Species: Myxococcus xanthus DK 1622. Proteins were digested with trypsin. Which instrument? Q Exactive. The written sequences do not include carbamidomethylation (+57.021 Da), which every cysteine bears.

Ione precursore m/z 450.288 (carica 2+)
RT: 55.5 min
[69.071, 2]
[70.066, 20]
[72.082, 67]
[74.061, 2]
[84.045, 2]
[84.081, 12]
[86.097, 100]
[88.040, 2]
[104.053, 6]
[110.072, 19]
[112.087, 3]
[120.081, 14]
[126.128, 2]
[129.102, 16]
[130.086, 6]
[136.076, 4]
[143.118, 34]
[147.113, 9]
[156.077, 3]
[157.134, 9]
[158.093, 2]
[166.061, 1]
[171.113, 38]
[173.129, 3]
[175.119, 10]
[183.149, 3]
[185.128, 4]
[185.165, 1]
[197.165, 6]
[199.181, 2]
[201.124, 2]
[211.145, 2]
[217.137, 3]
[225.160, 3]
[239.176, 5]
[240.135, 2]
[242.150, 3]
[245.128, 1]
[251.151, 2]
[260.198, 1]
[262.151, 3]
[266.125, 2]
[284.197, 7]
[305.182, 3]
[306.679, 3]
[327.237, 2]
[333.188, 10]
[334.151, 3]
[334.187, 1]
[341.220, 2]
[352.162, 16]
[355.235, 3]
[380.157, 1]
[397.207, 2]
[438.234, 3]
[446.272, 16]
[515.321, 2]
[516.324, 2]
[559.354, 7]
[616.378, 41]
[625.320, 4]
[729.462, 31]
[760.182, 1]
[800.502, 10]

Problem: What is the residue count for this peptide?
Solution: Residues: 9.

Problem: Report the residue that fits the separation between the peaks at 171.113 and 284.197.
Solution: That is a gap of 113.084, so it matches leucine or isoleucine (L/I) (residue mass 113.084).

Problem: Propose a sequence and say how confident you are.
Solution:
#1 VALGLLASR (confidence 99%)

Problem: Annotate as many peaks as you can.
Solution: imm(V) 72.08; imm(L/I) 86.10; imm(R-NH3) 112.09; a2 143.12; AL-CO internal 157.13; y1-NH3 158.09; b2 171.11; y1 175.12; AL internal 185.13; ALG internal 242.15; y2-NH3 245.13; y2 262.15; b3 284.20; y3 333.19; b4 341.22; ALGL internal 355.24; y4 446.27; y5 559.35; y6 616.38; y7 729.46; y8 800.50

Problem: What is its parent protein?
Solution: Thiamine-monophosphate kinase (thiL, Q1CXQ9), residues 189 to 197.

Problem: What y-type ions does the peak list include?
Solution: y1, y2, y3, y4, y5, y6, y7 and y8.

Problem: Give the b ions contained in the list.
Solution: b2, b3 and b4.